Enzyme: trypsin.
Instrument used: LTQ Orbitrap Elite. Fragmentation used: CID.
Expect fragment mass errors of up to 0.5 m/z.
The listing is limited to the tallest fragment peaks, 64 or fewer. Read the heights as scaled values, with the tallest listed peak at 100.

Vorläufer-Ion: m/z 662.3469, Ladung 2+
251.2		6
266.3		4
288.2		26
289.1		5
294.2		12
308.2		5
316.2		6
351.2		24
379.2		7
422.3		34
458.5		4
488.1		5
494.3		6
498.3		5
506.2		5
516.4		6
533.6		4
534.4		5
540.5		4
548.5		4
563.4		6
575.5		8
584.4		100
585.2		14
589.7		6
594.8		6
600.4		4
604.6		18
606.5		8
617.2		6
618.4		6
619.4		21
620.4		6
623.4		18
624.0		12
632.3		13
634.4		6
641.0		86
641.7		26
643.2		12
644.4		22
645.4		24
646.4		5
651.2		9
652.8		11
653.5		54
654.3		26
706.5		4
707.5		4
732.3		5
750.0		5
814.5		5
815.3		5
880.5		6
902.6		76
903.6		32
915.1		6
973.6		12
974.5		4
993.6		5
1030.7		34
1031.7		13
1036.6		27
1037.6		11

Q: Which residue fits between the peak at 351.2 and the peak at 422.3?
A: That is a gap of 71.1, so it matches alanine (A) (residue mass 71.0).

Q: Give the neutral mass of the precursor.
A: Mass (neutral) 1322.679 Da, computed as (m/z − 1.00728) × 2.

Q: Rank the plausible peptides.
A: [Carbamyl]-LHGAPVMATDLR [fairly confident, 85%]

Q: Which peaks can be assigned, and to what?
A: 266.3 is a2, 288.2 is y2, 294.2 is b2, 351.2 is b3, 422.3 is b4, 584.4 is y11^2, 600.4 is b6-18, 618.4 is b6, 653.5 is parent-18^2, 706.5 is y6, 902.6 is y8, 903.6 is y8 13C, 973.6 is y9, 974.5 is y9 13C, 1030.7 is y10, 1031.7 is y10 13C, 1036.6 is b10, 1037.6 is b10 13C

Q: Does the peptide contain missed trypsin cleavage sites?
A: The peptide contains none.

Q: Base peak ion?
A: The peak at m/z 584.4 is assigned to y11^2, which represents the last 11 residues (HGAPVMATDLR), charge 2+.

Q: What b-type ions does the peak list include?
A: b2, b3, b4, b6 and b10.

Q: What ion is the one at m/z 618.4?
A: You are looking at b6 at m/z 618.4, which corresponds to the first 6 residues (LHGAPV), charge 1+.